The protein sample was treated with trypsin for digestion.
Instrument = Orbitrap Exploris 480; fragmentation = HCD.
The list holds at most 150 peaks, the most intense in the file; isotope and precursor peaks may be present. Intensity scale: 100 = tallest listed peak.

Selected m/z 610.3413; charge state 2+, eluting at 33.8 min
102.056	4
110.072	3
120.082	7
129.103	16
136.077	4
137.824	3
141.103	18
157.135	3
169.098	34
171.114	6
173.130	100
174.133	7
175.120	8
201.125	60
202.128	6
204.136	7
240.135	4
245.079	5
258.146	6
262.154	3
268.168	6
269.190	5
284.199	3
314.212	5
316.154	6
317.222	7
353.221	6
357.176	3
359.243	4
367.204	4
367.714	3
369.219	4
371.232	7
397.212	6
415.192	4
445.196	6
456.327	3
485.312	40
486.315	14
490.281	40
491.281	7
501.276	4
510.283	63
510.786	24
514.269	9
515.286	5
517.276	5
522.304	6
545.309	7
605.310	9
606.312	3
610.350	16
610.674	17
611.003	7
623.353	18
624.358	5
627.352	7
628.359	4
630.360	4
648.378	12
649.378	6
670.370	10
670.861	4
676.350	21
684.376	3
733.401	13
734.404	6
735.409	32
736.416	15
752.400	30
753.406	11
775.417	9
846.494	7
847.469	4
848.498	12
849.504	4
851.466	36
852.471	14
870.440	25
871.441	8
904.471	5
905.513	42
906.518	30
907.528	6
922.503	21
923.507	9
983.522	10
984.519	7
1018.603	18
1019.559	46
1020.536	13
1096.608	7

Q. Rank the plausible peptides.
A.
1) SLPAVETFLSR - 0.99

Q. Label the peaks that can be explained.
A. 173.130: a2+, 510.283: y9++, 201.125: b2+, 1019.559: y9+, 851.466: y7+, 169.098: internal-PA, 752.400: y6+, 510.786: y9++ iso1, 922.503: y8+, 623.353: y5+, 141.103: internal-PA-CO, 852.471: y7+ iso1, 753.406: y6+ iso1, 923.507: y8+ iso1, 175.120: y1+, 174.133: a2+ iso1, 120.082: F immonium, 268.168: internal-PAV, 397.212: internal-PAVE, 522.304: y4+, 171.114: internal-AV, 202.128: b2+ iso1, 624.358: y5+ iso1, 102.056: E immonium, 369.219: b4+, 501.276: y9-H2O++, 262.154: y2+
Probably mixed in: SLLGLSYPALGK, 2+, precursor 609.86. Ions: 204.136: y2+, 314.212: b3+, 317.222: y3+, 371.232: b4+, 485.312: y5+, 648.378: y6+, 735.409: y7+, 848.498: y8+, 905.513: y9+, 1018.603: y10+